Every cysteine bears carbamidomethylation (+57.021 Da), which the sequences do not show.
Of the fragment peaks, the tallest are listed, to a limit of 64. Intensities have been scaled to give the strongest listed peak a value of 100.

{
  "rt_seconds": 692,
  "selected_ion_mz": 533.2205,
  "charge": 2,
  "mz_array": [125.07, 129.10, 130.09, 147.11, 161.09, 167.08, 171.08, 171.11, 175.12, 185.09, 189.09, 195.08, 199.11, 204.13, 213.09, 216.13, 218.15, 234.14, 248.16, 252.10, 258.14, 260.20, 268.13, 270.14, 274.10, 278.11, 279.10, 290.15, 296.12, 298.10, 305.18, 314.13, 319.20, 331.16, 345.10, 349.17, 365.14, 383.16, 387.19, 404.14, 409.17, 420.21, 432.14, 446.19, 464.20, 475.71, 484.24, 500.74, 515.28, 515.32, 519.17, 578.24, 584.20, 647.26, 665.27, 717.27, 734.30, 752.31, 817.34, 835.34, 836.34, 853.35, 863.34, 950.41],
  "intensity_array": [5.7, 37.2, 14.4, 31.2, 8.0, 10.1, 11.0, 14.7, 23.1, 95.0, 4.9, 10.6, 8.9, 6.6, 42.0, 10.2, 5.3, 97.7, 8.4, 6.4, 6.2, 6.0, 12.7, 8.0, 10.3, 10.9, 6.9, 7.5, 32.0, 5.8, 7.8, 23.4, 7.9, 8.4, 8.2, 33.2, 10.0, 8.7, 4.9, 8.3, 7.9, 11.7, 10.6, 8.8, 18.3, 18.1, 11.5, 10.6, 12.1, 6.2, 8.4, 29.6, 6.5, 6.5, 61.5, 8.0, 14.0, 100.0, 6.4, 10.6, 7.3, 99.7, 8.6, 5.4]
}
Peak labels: y(7) 752.31 | y(8) 853.35 | y(2) 234.14 | a(2) 185.09 | y(6) 665.27 | b(2) 213.09 | y(1)-H2O 129.10 | y(3) 349.17 | b(3)-H2O 296.12 | y(1) 147.11 | y(5) 578.24 | b(3) 314.13 | y(4) 464.20 | y(9)++ 475.71 | int. PT-CO 171.11 | y(1)-NH3 130.09 | y(7)-H2O 734.30 | int. TS-H2O 171.08 | y(8)-H2O 835.34 | b(2)-H2O 195.08 | int. SNDD 432.14 | y(2)-H2O 216.13 | int. PT 199.11 | y(4)-H2O 446.19 | b(4)-H2O 383.16 | y(3)-H2O 331.16 | int. SSND 404.14 | int. NDD 345.10 | b(7) 717.27 | int. TS-CO 161.09 | y(6)-H2O 647.26 | y(9) 950.41 | int. TS 189.09
Peptide call: DPTSSNDDSK
Probability correct: 99%
Formula: C40H64N12O22
Calculated monoisotopic mass: 1064.4258 Da
Mass error: +0.6 ppm
Explained intensity: 77%
From protein: CCR4-NOT transcription complex subunit 2 (CNOT2, Q9NZN8)
Position in protein: 290-299

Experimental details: Species: Homo sapiens. Sample conditions: clinical group: histologically normal; time: adult; material: CD8+ T cells; extract: SDS-PAGE gel protein fractionation; method: gel fractionation, LTQ Orbitrap Elite; fraction: 13. For digestion, trypsin was used. Fragmentation by HCD.